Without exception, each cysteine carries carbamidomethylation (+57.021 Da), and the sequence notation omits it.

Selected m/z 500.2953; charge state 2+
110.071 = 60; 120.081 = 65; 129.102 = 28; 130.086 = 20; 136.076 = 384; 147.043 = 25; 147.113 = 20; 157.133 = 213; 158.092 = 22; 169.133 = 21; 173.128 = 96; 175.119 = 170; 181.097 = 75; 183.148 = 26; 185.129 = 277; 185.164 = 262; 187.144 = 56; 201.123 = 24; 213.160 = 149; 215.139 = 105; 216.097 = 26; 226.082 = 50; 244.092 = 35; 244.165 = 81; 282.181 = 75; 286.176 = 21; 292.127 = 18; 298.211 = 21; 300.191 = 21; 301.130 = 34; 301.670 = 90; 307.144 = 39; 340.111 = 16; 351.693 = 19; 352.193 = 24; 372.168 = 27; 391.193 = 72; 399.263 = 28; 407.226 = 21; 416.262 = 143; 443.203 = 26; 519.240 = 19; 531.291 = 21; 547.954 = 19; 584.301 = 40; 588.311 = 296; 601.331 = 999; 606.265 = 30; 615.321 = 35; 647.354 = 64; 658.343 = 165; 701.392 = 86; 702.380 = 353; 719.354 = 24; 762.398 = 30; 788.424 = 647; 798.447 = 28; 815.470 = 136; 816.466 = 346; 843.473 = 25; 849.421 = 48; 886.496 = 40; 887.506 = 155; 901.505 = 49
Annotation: 601.331 -> y5; 702.380 -> y6; 185.129 -> b2; 157.133 -> a2; 175.119 -> y1; 815.470 -> y7; 391.193 -> y3; 886.496 -> y8; 584.301 -> y5-NH3; 798.447 -> y7-NH3; 399.263 -> b4; 158.092 -> y1-NH3; 286.176 -> internal AIT; 298.211 -> b3; 351.693 -> y6++
Best match: LAITPLTDR
Confidence: firm
Calculated monoisotopic mass: 998.5760 Da
Matched intensity: 37%
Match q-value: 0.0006
Species: Drosophila melanogaster
Neutral mass: 998.576 Da
Residues the ladder does not order: P5-L6, T7-D8

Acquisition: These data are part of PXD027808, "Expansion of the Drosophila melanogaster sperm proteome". The sample was sourced from Drosophila melanogaster. Sperm in LDS buffer with reducing agent, 1D SDS-PAGE, in-gel trypsin digestion; nano C18 EASY-spray column, 120 min acetonitrile gradient; Q Exactive, data-dependent Top 20 MS/MS. Conditions of this sample: strain: w1118; material: sperm from seminal vesicles; time: 7 days old; medium: cornmeal medium. Digestion was done with trypsin. Run on Q Exactive.